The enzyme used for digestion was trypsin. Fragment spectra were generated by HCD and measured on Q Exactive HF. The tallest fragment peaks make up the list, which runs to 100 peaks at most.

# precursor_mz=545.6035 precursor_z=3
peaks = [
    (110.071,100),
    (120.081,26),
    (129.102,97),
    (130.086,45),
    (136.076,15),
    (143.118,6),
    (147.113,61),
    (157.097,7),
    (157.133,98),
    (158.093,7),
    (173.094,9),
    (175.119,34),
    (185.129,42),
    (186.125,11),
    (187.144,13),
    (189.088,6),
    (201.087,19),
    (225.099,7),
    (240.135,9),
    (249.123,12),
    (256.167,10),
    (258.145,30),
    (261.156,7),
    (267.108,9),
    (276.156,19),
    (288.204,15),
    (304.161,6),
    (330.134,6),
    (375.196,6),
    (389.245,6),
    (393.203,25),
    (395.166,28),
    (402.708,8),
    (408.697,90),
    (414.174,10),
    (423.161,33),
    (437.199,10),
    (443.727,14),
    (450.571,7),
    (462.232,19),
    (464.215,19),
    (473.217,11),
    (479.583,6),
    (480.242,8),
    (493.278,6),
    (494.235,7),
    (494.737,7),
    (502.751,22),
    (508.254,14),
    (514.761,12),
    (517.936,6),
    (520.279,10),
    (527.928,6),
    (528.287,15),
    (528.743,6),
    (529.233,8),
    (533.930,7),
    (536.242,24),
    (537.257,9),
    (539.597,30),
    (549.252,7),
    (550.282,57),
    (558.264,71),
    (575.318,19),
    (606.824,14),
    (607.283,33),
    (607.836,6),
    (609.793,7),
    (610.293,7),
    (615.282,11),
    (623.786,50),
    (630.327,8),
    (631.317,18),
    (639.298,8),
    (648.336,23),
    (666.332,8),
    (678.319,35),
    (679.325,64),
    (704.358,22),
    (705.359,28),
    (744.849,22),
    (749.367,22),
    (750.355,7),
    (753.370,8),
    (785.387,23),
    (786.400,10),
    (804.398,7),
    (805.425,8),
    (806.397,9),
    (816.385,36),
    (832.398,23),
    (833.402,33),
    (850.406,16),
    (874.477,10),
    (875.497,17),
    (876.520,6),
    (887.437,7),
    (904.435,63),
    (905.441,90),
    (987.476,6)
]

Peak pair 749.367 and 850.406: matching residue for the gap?
Subtraction gives 101.039, which matches the residue mass of threonine (T) (101.048).

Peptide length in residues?
The peptide has 15 residues.

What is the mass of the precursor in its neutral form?
The value is 1633.789 Da, the product of (m/z − 1.00728) and 3.

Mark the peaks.
110.071	Imm-H
129.102	y1-H2O+
130.086	y1-NH3+
147.113	y1+
157.133	LA-CO internal
173.094	AT internal
185.129	LA internal
225.099	SH internal
256.167	LAA internal
258.145	y2-H2O+
276.156	y2+
389.245	y3+
393.203	y6++
395.166	a4+
423.161	b4+
443.727	y7++
450.571	y12+++
479.583	y13+++
494.235	b10++
494.737	b10++ isotope
508.254	a5+
514.761	y9++
520.279	y4+
536.242	b5+
539.597	precursor-H2O+++
549.252	b11-H2O++
550.282	y10++
558.264	b11++
606.824	y11++
607.283	b6+
623.786	b12++
630.327	y5-H2O+
631.317	y5-NH3+
648.336	y5+
678.319	b7+
744.849	b14++
749.367	b8+
753.370	y14-H2O++
785.387	y6+
832.398	b9-H2O+
850.406	b9+
987.476	b10+

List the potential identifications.
(pyro)-QSSHLAAATHQMIEK - 99%